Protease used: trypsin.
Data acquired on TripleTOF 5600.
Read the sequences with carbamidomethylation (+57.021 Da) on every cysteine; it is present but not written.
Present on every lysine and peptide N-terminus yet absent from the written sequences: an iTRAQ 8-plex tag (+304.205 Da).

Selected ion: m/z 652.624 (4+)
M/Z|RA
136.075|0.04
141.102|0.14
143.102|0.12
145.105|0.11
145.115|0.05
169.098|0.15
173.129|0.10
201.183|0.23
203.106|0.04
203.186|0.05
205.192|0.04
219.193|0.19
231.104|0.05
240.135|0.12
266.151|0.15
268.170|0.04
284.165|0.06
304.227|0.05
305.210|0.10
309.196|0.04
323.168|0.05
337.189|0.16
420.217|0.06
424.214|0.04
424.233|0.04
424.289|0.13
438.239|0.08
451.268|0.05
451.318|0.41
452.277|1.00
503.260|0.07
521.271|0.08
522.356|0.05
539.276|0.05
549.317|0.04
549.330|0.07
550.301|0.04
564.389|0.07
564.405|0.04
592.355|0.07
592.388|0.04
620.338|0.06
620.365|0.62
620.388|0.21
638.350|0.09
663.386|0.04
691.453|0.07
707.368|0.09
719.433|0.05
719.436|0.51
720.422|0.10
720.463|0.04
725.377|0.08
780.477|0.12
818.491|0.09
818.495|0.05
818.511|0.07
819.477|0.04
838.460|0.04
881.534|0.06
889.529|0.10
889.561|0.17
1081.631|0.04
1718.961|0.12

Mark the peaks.
240.135: internal PAA | 266.151: internal APP | 305.210: whole tag | 424.289: a1 | 451.318: y1 | 452.277: b1 | 539.276: internal PPAATT | 549.330: b2 | 564.405: y2 | 592.388: a3 | 620.365: b3 | 719.436: b4 | 780.477: y4 | 818.511: b5 | 881.534: y5 | 889.529: b6 | 1081.631: y7 | 1718.961: y14

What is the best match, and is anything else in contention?
  FPAVVAPPAATTVSLTESIK (confidence 99%)

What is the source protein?
TauD/TfdA-like domain-containing protein (Ahy_B08g094426, A0A444Y958), residues 23 to 42; number of other genes with the same peptide: 1.

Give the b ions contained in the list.
b1, b2, b3, b4, b5 and b6.

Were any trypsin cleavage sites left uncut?
Missed sites: 0.

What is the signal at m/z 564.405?
For m/z 564.405, the assignment is y2: the last 2 residues (IK), charge 1+.